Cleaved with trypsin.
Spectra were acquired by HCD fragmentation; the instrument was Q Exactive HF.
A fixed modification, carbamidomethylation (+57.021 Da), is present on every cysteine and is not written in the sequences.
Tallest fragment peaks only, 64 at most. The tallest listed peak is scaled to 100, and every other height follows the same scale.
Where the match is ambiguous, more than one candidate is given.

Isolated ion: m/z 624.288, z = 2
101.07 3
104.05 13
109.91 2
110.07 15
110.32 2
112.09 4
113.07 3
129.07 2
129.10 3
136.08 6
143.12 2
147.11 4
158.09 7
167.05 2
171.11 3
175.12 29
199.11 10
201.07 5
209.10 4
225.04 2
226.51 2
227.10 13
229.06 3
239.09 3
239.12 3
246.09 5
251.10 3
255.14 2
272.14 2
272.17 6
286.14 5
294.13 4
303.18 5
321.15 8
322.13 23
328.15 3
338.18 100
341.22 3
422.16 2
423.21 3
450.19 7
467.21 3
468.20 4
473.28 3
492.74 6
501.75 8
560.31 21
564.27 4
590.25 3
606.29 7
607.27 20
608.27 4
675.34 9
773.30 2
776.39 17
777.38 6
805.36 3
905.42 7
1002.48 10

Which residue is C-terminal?
Residue: arginine (R).

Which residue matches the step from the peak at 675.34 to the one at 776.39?
Gap of 101.05 observed, consistent with residue mass 101.05 for threonine (T).

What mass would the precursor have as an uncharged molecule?
1246.561 Da. Working: subtract the proton mass 1.00728 from the m/z, then multiply by 2.

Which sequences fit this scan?
MNPETN[Deamidated]SIANR
ID confidence: 0.99

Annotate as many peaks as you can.
175.12: y1
473.28: y4
560.31: y5
675.34: y6
776.39: y7
905.42: y8
1002.48: y9
501.75: y9^2+
246.09: b2
158.09: y1-NH3
272.14: y2-NH3
492.74: y9-H2O^2+
229.06: b2-NH3
328.15: int PET
104.05: imm(M)
112.09: imm(R-NH3)

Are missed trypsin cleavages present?
Count: 0.

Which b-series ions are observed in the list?
b2.